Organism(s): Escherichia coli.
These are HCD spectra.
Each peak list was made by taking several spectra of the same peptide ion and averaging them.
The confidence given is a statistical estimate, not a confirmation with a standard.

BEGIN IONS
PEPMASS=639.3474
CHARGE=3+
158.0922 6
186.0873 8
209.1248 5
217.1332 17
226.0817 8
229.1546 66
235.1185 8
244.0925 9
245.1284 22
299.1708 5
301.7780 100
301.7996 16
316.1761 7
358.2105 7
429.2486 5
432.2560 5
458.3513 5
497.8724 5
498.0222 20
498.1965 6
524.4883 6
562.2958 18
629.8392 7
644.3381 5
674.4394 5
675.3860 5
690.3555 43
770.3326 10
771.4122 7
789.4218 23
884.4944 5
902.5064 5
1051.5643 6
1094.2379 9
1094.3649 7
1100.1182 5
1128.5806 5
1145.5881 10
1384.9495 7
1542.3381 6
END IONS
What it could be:
1. HPVVEQVLNEPFIANPL (secure, 99%)
Molecular formula: C89H138N22O25; Backbone bonds with an ion: 8 of 16; Source protein: DNA mismatch repair protein MutS (mutS, P23909); Protein positions: 585-601; Organism: Escherichia coli; Stretches of unproven order: H1-P2, N9-E10, P11-N15, P16-L17
Explained peaks:
- 158.0922: int(AN-CO)
- 186.0873: int(AN)
- 217.1332: b4^2+
- 226.0817: int(NE-H2O)
- 229.1546: y2
- 235.1185: b2
- 244.0925: int(NE)
- 245.1284: int(PF)
- 299.1708: int(IAN)
- 316.1761: b3-H2O
- 358.2105: int(PFI)
- 429.2486: int(PFIA)
- 562.2958: b5
- 690.3555: b6
- 789.4218: b7
- 884.4944: b8-H2O
- 902.5064: b8
- 1145.5881: b10